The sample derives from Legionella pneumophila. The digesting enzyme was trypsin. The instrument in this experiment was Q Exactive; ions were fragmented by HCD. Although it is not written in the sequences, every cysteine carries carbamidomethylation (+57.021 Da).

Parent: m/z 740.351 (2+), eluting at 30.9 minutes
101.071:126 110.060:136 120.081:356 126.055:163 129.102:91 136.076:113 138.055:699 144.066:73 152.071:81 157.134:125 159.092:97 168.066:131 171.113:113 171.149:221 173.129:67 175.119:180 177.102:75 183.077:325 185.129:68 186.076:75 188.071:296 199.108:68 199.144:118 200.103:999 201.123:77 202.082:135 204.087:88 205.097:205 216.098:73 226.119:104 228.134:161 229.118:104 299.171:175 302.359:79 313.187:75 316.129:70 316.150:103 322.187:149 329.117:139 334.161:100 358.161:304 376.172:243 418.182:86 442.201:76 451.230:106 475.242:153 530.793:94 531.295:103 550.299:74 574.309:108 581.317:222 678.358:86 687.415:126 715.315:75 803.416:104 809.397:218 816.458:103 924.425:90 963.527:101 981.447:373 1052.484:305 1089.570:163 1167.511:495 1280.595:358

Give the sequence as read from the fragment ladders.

Neutral mass 1478.687 Da (precursor m/z 740.351, 2+).

y ladder, starting at 19.018 for water plus a proton, read from the C-terminus:
y1 175.119: +156.101 = R
y2 322.187: +147.068 = F
y3 451.230: +129.043 = E
y4 550.299: +99.069 = V
y5 678.358: +128.059 = Q
y6 809.397: +131.039 = M
y7 924.425: +115.028 = D
y8 981.447: +57.022 = G
y9 1052.484: +71.037 = A
y10 1167.511: +115.027 = D
y11 1280.595: +113.084 = L/I
How far from the last y ion to MH+? 199.10 = a gap that may be A + Q (this step gives no order)

The b-ion series, read from the N-terminus, with a start of 1.007 (one proton):
b2 200.103: +199.096 = a gap that may be A + Q (this step gives no order)
b3 313.187: +113.084 = L/I

The steps fix (199.096 Da)LDAGDMQVEFR, where a mass stands for residues that they leave open. Mass does not tell L from I, so L stands for either.

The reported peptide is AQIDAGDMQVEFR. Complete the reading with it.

199.096 Da is AQ, whose residues add up to 199.096.
Total: 1478.682 Da calculated, 1478.687 Da from the precursor.

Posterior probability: 99%
Ions assigned: y_1 = 175.119; y_2 = 322.187; y_3 = 451.230; y_4 = 550.299; y_5 = 678.358; y_6 = 809.397; y_7 = 924.425; y_8 = 981.447; y_9 = 1052.484; y_10 = 1167.511; y_11 = 1280.595; b_2 = 200.103; b_3 = 313.187; b_2-NH3 = 183.077; immonium Q = 101.071; immonium F = 120.081